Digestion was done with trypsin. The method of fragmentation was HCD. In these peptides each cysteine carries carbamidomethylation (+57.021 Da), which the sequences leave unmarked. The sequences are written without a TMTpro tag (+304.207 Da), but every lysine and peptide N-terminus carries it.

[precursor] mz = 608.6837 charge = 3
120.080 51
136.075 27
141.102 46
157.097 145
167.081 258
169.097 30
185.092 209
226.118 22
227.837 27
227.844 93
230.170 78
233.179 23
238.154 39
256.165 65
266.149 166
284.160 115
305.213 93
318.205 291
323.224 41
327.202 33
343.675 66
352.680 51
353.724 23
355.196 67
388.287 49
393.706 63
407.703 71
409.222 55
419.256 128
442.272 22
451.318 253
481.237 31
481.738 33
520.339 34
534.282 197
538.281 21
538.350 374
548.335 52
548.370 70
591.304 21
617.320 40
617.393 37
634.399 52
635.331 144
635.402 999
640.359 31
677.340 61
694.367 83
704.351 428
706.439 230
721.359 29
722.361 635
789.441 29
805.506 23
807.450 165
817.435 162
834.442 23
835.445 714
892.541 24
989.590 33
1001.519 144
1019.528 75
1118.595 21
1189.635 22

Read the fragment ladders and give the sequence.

With m/z 608.6837 and charge 3+, the precursor has a neutral mass of 1823.029 Da.

With water plus a proton (19.018) as the starting point, the y ladder from the C-terminus reads:
y1 451.318: +432.300 = K(+304.21)
y2 538.350: +87.032 = S
y3 635.402: +97.052 = P
y4 706.439: +71.037 = A
y5 805.506: +99.067 = V
y6 892.541: +87.035 = S
y7 989.590: +97.049 = P
From: last y ion; to: whole peptide (MH+); difference: 834.45 = a gap (residues unknown)

b series, N-terminal end first, starting from the mass of a proton (1.007):
b1 419.256: +418.249 = N with the terminal +304.21
b2 534.282: +115.026 = D
b3 635.331: +101.049 = T
b4 722.361: +87.030 = S
b5 835.445: +113.084 = L/I
b7 1019.528: +184.083 = a gap consistent with P + S
b8 1118.595: +99.067 = V
b9 1189.635: +71.040 = A
Spacing between the final b ion and MH+ minus water: 616.39 = a gap (residues unknown)

The peptide comes out as NDTSLPSVAPSK, calculated mass 1823.029 Da. Caveat: nothing in these steps tells L from I.

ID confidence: 99%
Identified fragments: y1 451.318; y2 538.350; y3 635.402; y3^2 318.205; y4 706.439; y4^2 353.724; y5 805.506; y6 892.541; y7 989.590; b1 419.256; b2 534.282; b3 635.331; b4 722.361; b5 835.445; b7 1019.528; b8 1118.595; b9 1189.635; y2-H2O 520.339; y3-H2O 617.393; b3-H2O 617.320; b4-H2O 704.351; b5-H2O 817.435; b7-H2O 1001.519; a4 694.367; a5 807.450; AP-CO internal 141.102; PS-CO internal 157.097; PS-H2O internal 167.081; AP internal 169.097; PS internal 185.092; PSV-H2O internal 266.149; PSV internal 284.160; PSVA internal 355.196; intact tag 305.213